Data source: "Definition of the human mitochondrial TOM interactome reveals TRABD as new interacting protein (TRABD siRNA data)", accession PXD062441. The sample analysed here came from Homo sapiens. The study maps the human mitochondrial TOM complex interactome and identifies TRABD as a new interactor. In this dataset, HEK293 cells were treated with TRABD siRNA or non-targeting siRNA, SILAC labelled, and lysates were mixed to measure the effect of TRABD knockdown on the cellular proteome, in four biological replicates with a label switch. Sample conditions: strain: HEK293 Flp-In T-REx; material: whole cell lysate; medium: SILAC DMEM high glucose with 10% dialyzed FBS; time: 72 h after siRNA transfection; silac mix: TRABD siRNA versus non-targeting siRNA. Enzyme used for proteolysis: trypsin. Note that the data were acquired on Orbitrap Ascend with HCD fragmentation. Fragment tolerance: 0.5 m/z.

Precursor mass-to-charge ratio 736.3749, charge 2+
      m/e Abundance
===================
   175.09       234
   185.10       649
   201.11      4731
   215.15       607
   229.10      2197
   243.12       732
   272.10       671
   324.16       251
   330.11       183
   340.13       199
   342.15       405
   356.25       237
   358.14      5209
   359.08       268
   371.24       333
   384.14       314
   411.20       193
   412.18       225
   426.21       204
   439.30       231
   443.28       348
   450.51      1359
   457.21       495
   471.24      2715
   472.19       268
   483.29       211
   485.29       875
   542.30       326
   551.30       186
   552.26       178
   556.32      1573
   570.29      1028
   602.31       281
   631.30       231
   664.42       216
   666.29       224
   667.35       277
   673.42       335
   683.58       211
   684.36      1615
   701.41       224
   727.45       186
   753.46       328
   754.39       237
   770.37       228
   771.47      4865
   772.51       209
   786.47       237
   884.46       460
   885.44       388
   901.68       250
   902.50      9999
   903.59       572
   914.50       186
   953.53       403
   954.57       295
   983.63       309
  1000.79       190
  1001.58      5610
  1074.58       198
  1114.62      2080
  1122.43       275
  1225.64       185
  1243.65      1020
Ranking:
* DIELVMSQANVSR[Label:13C(6)15N(4)] | near certain, 99%
Elemental formula: C54[13C]6H104N14[15N]4O22S
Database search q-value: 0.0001
Protein's organism: Homo sapiens
Measured neutral mass: 1470.735 Da
Interpreted peaks:
- y1, 185.10
- a2, 201.11
- b2, 229.10
- y2, 272.10
- b3-H2O, 340.13
- b3, 358.14
- b3 13C, 359.08
- y3, 371.24
- a4, 443.28
- b4, 471.24
- b4 13C, 472.19
- y4, 485.29
- a5, 542.30
- y5, 556.32
- b5, 570.29
- y6-H2O, 666.29
- y6-NH3, 667.35
- a6, 673.42
- y6, 684.36
- b6, 701.41
- y7-H2O, 753.46
- b7-H2O, 770.37
- y7, 771.47
- y7 13C, 772.51
- y8-H2O, 884.46
- y8, 902.50
- y8 13C, 903.59
- y9-H2O, 983.63
- y9, 1001.58
- y10, 1114.62
- y11-H2O, 1225.64
- y11, 1243.65